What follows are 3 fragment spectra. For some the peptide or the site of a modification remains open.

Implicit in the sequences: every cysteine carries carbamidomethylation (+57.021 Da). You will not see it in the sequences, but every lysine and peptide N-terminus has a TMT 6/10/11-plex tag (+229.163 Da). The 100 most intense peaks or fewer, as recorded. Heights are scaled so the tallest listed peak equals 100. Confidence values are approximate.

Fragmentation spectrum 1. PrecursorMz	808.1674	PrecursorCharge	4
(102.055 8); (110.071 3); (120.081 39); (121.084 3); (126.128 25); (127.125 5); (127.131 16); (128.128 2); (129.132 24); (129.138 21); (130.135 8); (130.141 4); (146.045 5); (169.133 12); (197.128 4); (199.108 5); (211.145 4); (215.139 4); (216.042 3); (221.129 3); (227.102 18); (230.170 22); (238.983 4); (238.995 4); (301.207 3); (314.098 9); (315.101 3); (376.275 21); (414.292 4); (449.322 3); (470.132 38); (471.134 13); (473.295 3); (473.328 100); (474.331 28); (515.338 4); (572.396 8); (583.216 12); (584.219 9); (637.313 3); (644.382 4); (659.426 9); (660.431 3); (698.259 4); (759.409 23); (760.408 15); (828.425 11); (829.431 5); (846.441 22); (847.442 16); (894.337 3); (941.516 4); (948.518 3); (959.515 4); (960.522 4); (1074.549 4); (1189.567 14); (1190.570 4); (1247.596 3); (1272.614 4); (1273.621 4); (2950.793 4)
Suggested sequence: ALTEDSIDDTFLPVPEY[+79.9663]INQSVPK
Match confidence: 75%
Runners-up: ALTEDSIDDT[+79.9663]FLPVPEYINQSVPK (25%)
Fragment assignments for the leading candidate: 102.06 (immonium E), 120.08 (immonium F), 121.08 (immonium F iso1), 126.13 (tag reporter), 127.13 (tag reporter), 127.13 (tag reporter), 128.13 (tag reporter), 129.13 (tag reporter), 129.14 (tag reporter), 130.14 (tag reporter), 130.14 (tag reporter), 169.13 (PV-CO internal), 197.13 (PV internal), 199.11 (PE-CO internal), 211.15 (LP internal), 215.14 (LT internal), 216.04 (immonium Y(ph)), 227.10 (PE internal), 230.17 (tag ion), 301.21 (b1+), 376.28 (y1+), 414.29 (b2+), 470.13 (PEY[+79.9663] internal), 471.13 (PEY[+79.9663] internal iso1), 473.33 (y2+), 474.33 (y2+ iso1), 515.34 (b3+), 572.40 (y3+), 583.22 (PEY[+79.9663]I internal), 584.22 (PEY[+79.9663]I internal iso1), 644.38 (b4+), 659.43 (y4+), 660.43 (y4+ iso1), 759.41 (b5+), 760.41 (b5+ iso1), 828.43 (b6-H2O+), 829.43 (b6-H2O+ iso1), 846.44 (b6+), 847.44 (b6+ iso1), 941.52 (b7-H2O+), 959.52 (b7+), 960.52 (b7+ iso1), 1074.55 (b8+), 1189.57 (b9+), 1190.57 (b9+ iso1), 1272.61 (b10-H2O+), 1273.62 (b10-H2O+ iso1)

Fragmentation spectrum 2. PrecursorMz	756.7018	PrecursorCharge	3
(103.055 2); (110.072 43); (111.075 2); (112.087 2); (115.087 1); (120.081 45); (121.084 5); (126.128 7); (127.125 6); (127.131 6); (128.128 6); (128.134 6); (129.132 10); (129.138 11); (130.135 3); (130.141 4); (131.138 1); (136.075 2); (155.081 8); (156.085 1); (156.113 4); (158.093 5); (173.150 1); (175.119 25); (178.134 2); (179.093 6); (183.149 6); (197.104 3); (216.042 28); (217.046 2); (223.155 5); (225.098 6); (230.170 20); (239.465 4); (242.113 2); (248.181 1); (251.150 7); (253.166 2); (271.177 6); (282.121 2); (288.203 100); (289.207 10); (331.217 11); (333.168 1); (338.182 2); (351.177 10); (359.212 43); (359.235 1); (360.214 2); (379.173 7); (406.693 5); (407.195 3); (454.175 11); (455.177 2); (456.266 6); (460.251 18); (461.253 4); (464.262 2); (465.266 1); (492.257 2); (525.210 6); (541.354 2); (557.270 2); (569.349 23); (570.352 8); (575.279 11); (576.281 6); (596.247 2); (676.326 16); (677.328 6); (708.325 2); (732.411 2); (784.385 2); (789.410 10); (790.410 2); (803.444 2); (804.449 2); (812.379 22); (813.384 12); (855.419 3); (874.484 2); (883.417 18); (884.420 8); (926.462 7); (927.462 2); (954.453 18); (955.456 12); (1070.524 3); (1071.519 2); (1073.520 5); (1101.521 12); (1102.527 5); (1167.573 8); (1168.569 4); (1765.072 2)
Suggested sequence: EPLY[+79.9663]AAFPGSHLTN[+0.9840]GDLR
Match confidence: 90%
Fragment assignments: 110.07 (immonium H), 111.08 (immonium H iso1), 112.09 (immonium R-NH3), 120.08 (immonium F), 121.08 (immonium F iso1), 126.13 (tag reporter), 127.13 (tag reporter), 127.13 (tag reporter), 128.13 (tag reporter), 128.13 (tag reporter), 129.13 (tag reporter), 129.14 (tag reporter), 130.14 (tag reporter), 130.14 (tag reporter), 131.14 (tag reporter), 136.08 (immonium Y), 155.08 (PG internal), 156.09 (PG internal iso1), 158.09 (y1-NH3+), 175.12 (y1+), 197.10 (SH-CO internal), 216.04 (immonium Y(ph)), 217.05 (immonium Y(ph) iso1), 223.16 (HL-CO internal), 225.10 (SH internal), 230.17 (tag ion), 242.11 (PGS internal), 251.15 (HL internal), 271.18 (y2-NH3+), 282.12 (GSH internal), 288.20 (y2+), 289.21 (y2+ iso1), 331.22 (a1+), 338.18 (SHL internal), 359.21 (b1+), 360.21 (b1+ iso1), 379.17 (PGSH internal), 454.18 (PLY[+79.9663] internal), 455.18 (PLY[+79.9663] internal iso1), 456.27 (b2+), 460.25 (y4+), 461.25 (y4+ iso1), 492.26 (PGSHL internal), 525.21 (PLY[+79.9663]A internal), 541.35 (a3+), 557.27 (y5-H2O+), 569.35 (b3+), 570.35 (b3+ iso1), 575.28 (y5+), 576.28 (y5+ iso1), 596.25 (PLY[+79.9663]AA internal), 676.33 (y6+), 677.33 (y6+ iso1), 784.39 (a4+), 789.41 (y7+), 790.41 (y7+ iso1), 812.38 (b4+), 813.38 (b4+ iso1), 855.42 (a5+), 883.42 (b5+), 884.42 (b5+ iso1), 926.46 (y8+), 927.46 (y8+ iso1), 954.45 (b6+), 955.46 (b6+ iso1), 1070.52 (y10+), 1071.52 (y10+ iso1), 1073.52 (a7+), 1101.52 (b7+), 1102.53 (b7+ iso1), 1167.57 (y11+), 1168.57 (y11+ iso1)

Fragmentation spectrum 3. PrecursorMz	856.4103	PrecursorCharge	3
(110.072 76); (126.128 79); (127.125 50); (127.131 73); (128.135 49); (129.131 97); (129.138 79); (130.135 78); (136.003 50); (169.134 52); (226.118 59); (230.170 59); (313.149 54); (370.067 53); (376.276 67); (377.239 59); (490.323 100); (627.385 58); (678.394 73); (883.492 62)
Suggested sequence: FIHQQPQSSS[+79.9663]PVY[+79.9663]GSSAK with an M+1 precursor
Match confidence: 50%
Runners-up: FIHQQPQSS[+79.9663]SPVY[+79.9663]GSSAK with an M+1 precursor (15%); FIHQQPQS[+79.9663]SSPVY[+79.9663]GSSAK with an M+1 precursor (10%)
Fragment assignments for the leading candidate: 110.07 (immonium H), 126.13 (tag reporter), 127.13 (tag reporter), 127.13 (tag reporter), 128.14 (tag reporter), 129.13 (tag reporter), 129.14 (tag reporter), 130.14 (tag reporter), 226.12 (QP internal), 230.17 (tag ion), 313.15 (PQS internal), 376.28 (y1+), 377.24 (b1+), 490.32 (b2+), 627.39 (b3+), 678.39 (y5+), 883.49 (b5+)

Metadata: Sample species: Homo sapiens. The sample: material: epithelial cells; health: HER2-positive breast cancer; extract: phosphotyrosine immunoprecipitation and IMAC phosphopeptide enrichment. enzyme=trypsin. Recorded with HCD fragmentation (instrument: Q Exactive).